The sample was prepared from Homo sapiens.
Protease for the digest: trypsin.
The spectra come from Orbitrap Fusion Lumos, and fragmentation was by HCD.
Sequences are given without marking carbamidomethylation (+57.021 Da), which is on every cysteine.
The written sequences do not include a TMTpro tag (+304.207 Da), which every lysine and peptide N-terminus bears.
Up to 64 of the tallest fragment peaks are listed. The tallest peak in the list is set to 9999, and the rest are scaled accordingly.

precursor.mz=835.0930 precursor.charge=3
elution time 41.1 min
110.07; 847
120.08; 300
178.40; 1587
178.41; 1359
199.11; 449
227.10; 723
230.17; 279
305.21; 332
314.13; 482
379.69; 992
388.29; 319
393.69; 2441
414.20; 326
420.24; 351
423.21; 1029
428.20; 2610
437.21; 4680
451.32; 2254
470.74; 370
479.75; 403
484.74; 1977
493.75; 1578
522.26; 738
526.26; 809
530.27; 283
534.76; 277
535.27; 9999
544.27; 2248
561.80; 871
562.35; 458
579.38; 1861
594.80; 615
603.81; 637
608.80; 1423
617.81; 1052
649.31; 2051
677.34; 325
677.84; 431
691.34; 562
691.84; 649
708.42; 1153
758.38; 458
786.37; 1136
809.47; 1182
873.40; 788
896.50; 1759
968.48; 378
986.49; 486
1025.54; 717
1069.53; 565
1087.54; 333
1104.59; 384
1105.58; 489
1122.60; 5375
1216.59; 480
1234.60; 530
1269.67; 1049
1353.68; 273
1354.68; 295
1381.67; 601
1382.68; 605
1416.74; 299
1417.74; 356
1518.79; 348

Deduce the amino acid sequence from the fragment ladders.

The neutral mass is 2502.257 Da for the 3+ precursor at m/z 835.0930.

y ladder, starting at 19.018 for water plus a proton, read from the C-terminus:
y1 451.32: +432.30 = K(+304.21)
y2 579.38: +128.06 = Q
y3 708.42: +129.04 = E
y4 809.47: +101.05 = T
y5 896.50: +87.03 = S
y6 1025.54: +129.04 = E
y7 1122.60: +97.06 = P
y8 1269.67: +147.07 = F
y9 1416.74: +147.07 = F
Remaining mass between the last y ion and MH+: 1086.52 = an unassigned stretch

b-ion series, N-terminus onward, starting at 1.007 (a proton):
b1 420.24: +419.23 = D with the terminal +304.21
b2 535.27: +115.03 = D
b3 649.31: +114.04 = N
b4 786.37: +137.06 = H
b5 873.40: +87.03 = S
b6 986.49: +113.09 = L/I
b7 1087.54: +101.05 = T
b8 1234.60: +147.06 = F
b9 1381.67: +147.07 = F

Calculated mass 2502.252 Da; matched peptide DDNHSLTFFPESTEQK. The masses do not tell L from I, so that choice is not read from the ladders.

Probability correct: 99%
Identified fragments:
451.32 y1+
579.38 y2+
708.42 y3+
809.47 y4+
896.50 y5+
1025.54 y6+
1122.60 y7+
561.80 y7++
1269.67 y8+
1416.74 y9+
420.24 b1+
535.27 b2+
649.31 b3+
786.37 b4+
393.69 b4++
873.40 b5+
437.21 b5++
986.49 b6+
493.75 b6++
1087.54 b7+
544.27 b7++
1234.60 b8+
617.81 b8++
1381.67 b9+
691.34 b9++
562.35 y2-NH3+
1104.59 y7-H2O+
1105.58 y7-NH3+
428.20 b5-H2O++
968.48 b6-H2O+
484.74 b6-H2O++
1069.53 b7-H2O+
1216.59 b8-H2O+
608.80 b8-H2O++
758.38 a4+
1353.68 a9+
199.11 internal PE-CO
227.10 internal PE
314.13 internal PES
110.07 imm(H)
120.08 imm(F)
305.21 cleaved tag
691.84 b9++ isotope
1354.68 a9+ isotope
1382.68 b9+ isotope
1417.74 y9+ isotope